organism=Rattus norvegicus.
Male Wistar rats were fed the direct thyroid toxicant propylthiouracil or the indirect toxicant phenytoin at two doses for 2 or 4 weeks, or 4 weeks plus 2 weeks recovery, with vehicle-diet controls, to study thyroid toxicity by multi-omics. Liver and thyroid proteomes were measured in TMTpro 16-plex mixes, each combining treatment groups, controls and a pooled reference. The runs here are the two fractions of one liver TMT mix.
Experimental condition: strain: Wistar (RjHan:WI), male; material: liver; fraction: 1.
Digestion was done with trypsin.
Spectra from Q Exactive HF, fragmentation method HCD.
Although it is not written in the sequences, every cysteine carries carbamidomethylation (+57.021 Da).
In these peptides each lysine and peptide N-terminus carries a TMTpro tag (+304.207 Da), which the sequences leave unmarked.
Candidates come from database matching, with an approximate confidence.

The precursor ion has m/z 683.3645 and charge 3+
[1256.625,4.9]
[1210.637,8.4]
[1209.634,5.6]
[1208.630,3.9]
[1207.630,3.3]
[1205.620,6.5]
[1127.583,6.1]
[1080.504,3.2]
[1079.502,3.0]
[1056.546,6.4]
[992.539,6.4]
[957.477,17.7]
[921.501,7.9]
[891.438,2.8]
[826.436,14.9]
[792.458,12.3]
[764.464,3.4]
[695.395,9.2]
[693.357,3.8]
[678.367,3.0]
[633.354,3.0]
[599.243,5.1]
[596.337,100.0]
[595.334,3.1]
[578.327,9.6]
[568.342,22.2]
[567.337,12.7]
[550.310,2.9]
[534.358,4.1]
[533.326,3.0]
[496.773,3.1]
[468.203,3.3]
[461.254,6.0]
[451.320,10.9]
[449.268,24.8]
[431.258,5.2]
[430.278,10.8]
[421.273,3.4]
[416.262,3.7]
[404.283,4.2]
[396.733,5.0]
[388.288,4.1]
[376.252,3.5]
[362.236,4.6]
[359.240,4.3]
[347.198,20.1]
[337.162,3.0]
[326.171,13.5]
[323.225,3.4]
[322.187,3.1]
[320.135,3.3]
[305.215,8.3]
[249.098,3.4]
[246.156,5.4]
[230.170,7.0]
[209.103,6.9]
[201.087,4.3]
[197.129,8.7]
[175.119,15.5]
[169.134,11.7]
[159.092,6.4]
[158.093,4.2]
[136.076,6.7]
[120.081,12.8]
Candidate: GSFPVEAVMMQHAIAR, probability 99%
Theoretical neutral mass: 2047.0668 Da
Error: +2.4 ppm
Matched intensity: 72%
Cleavages seen: 14 of 15
Taxon: Rattus norvegicus
Precursor neutral mass: 2047.072 Da
Order not shown by the fragments: P4-V5
Annotation:
[1256.625,4.9] = y11+
[1210.637,8.4] = ?
[1209.634,5.6] = ?
[1208.630,3.9] = ?
[1207.630,3.3] = ?
[1205.620,6.5] = ?
[1127.583,6.1] = y10+
[1080.504,3.2] = ?
[1079.502,3.0] = ?
[1056.546,6.4] = y9+
[992.539,6.4] = b7+
[957.477,17.7] = y8+
[921.501,7.9] = b6+
[891.438,2.8] = ?
[826.436,14.9] = y7+
[792.458,12.3] = b5+
[764.464,3.4] = a5+
[695.395,9.2] = y6+
[693.357,3.8] = ?
[678.367,3.0] = y6-NH3+
[633.354,3.0] = ?
[599.243,5.1] = ?
[596.337,100.0] = b3+
[595.334,3.1] = ?
[578.327,9.6] = b3-H2O+
[568.342,22.2] = a3+
[567.337,12.7] = y5+
[550.310,2.9] = y5-NH3+
[534.358,4.1] = ?
[533.326,3.0] = ?
[496.773,3.1] = ?
[468.203,3.3] = MQHA internal
[461.254,6.0] = ?
[451.320,10.9] = ?
[449.268,24.8] = b2+
[431.258,5.2] = b2-H2O+
[430.278,10.8] = y4+
[421.273,3.4] = a2+
[416.262,3.7] = ?
[404.283,4.2] = ?
[396.733,5.0] = ?
[388.288,4.1] = ?
[376.252,3.5] = ?
[362.236,4.6] = b1+
[359.240,4.3] = y3+
[347.198,20.1] = ?
[337.162,3.0] = QHA internal
[326.171,13.5] = PVE internal
[323.225,3.4] = ?
[322.187,3.1] = HAI internal
[320.135,3.3] = ?
[305.215,8.3] = tag ion
[249.098,3.4] = ?
[246.156,5.4] = y2+
[230.170,7.0] = ?
[209.103,6.9] = HA internal
[201.087,4.3] = EA internal
[197.129,8.7] = PV internal
[175.119,15.5] = y1+
[169.134,11.7] = PV-CO internal
[159.092,6.4] = ?
[158.093,4.2] = y1-NH3+
[136.076,6.7] = ?
[120.081,12.8] = Imm-F